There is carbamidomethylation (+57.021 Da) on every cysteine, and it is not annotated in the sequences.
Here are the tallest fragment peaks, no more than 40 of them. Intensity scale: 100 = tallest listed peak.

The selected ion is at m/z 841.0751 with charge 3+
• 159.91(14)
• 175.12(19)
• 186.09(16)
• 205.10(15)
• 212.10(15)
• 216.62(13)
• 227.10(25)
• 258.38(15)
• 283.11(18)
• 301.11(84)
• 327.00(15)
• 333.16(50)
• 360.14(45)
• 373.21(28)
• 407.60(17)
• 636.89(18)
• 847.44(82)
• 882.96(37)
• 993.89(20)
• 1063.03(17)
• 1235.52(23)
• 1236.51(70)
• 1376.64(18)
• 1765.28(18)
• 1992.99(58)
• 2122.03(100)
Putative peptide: DGQVENNAGGFVFPVSDETQVRR
Probability: 90%
Formula: C107H165N33O38
Monoisotopic mass: 2520.1993 Da
Backbone bonds with an ion: 6 of 22
Residues whose order the peaks leave open: D1-Q3, G9-R22
Marked peaks:
• 159.91(14) (?)
• 175.12(19) (y1)
• 186.09(16) (internal-GQ)
• 205.10(15) (internal-GF)
• 212.10(15) (?)
• 216.62(13) (?)
• 227.10(25) (?)
• 258.38(15) (?)
• 283.11(18) (b3-H2O)
• 301.11(84) (b3)
• 327.00(15) (?)
• 333.16(50) (internal-AGGF)
• 360.14(45) (?)
• 373.21(28) (?)
• 407.60(17) (?)
• 636.89(18) (?)
• 847.44(82) (y15(2+))
• 882.96(37) (y16(2+))
• 993.89(20) (?)
• 1063.03(17) (?)
• 1235.52(23) (?)
• 1236.51(70) (?)
• 1376.64(18) (?)
• 1765.28(18) (?)
• 1992.99(58) (y18)
• 2122.03(100) (y19)

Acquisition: Taxon: Caenorhabditis elegans. Conditions of this sample: material: whole worm lysate, RNA bait pulldown; time: gravid adult; medium: NGM plates with E. coli HB101. enzyme=trypsin. Data acquired on Q Exactive. Fragment peaks have been charge-reduced to 1+ wherever their charge could be determined.